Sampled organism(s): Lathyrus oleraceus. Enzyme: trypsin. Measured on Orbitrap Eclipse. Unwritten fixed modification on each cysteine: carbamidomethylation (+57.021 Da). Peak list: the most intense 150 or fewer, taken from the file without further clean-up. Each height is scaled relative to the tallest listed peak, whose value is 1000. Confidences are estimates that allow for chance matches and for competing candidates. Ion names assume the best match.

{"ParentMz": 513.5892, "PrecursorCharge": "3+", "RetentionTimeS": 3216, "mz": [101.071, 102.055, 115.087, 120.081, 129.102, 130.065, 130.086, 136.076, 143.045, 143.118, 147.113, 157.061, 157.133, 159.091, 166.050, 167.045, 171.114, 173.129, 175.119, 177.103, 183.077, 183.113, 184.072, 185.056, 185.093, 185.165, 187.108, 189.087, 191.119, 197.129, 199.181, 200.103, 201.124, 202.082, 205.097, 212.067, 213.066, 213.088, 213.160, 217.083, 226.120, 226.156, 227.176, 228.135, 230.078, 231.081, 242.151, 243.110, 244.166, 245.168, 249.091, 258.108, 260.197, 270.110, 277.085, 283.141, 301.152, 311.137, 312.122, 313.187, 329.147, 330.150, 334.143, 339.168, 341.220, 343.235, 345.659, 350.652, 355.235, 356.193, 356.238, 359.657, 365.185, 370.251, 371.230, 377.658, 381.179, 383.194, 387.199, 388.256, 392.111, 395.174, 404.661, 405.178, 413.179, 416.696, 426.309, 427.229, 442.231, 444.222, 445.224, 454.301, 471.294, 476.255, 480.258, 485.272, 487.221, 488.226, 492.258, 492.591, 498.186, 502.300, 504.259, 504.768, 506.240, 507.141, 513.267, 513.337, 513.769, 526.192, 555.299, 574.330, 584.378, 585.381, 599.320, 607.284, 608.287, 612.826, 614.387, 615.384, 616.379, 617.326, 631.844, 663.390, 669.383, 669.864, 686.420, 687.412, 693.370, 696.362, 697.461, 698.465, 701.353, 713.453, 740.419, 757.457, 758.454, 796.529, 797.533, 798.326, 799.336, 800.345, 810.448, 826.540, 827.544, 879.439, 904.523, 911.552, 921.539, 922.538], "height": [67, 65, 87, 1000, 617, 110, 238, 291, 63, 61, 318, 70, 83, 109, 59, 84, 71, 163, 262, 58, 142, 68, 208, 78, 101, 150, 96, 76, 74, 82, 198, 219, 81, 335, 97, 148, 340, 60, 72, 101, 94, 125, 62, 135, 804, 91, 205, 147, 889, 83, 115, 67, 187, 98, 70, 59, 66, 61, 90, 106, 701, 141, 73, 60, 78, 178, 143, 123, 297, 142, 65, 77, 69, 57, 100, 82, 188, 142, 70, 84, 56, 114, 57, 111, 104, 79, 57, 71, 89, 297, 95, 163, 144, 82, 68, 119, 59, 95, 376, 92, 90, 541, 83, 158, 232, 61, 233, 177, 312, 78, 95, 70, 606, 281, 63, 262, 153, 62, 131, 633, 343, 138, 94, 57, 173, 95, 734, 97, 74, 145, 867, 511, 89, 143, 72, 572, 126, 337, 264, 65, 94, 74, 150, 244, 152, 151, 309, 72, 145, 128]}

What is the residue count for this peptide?
A total of 13 residues.

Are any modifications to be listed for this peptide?
Yes, report oxidation on M1 and deamidation on N4.

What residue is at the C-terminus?
Lysine (K).

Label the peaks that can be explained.
147.11  y1
260.20  y2
388.26  y3
502.30  y4
615.38  y5
686.42  y6
757.46  y7
904.52  y8
574.33  y10^2
631.84  y11^2
696.36  y12^2
277.09  b2
392.11  b3
507.14  b4
129.10  y1-18
130.09  y1-17
371.23  y3-17
485.27  y4-17
213.09  b2-64
249.09  a2
492.26  p-64^3
356.19  LNQ internal
427.23  ALNQ internal
101.07  Imm-Q
102.06  Imm-E
120.08  Imm-F
492.59  p-64^3 13C
758.45  y7 13C

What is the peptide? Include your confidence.
M[+15.9949]EDN[+0.9840]KFAALNQLK, probability 0.95

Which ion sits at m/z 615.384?
m/z 615.384 is identified as y5, representing the last 5 residues (LNQLK), charge 1+.